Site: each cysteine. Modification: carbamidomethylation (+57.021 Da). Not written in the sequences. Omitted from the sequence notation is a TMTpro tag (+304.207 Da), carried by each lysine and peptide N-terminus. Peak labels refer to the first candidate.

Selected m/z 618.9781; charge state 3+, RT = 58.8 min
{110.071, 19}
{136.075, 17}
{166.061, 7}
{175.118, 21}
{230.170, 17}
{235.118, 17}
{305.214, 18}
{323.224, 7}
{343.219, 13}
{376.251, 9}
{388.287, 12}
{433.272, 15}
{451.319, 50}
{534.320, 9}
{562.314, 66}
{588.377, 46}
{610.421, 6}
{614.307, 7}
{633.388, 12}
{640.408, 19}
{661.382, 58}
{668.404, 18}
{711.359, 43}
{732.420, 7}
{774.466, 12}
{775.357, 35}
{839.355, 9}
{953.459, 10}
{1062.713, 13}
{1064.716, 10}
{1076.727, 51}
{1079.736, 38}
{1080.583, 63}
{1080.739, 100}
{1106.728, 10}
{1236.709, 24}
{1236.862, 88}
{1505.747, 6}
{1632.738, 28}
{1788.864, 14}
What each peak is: b3 at 562.31, b4 at 661.38, y7-CH4SO at 775.36, y1 at 175.12, tag ion at 305.21, b2 at 433.27, b5 at 774.47, a4 at 633.39, a3 at 534.32, y7 at 839.36, b1 at 376.25
Interpretation: AGEVINQPM(ox)MM(ox)AAR (35%) / AGEVINQPMM(ox)M(ox)AAR (35%) / AGEVINQPM(ox)M(ox)MAAR (30%)
Same sequence; the site is what is uncertain.
Protein's organism: Mus musculus
Observed mass: 1853.912 Da

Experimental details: This sample is of Mus musculus origin. Recorded for this sample: material: chondrocytes; extract: total protein (unenriched); fraction: 10. The proteins had been digested by trypsin. MS/MS acquired on Orbitrap Fusion Lumos.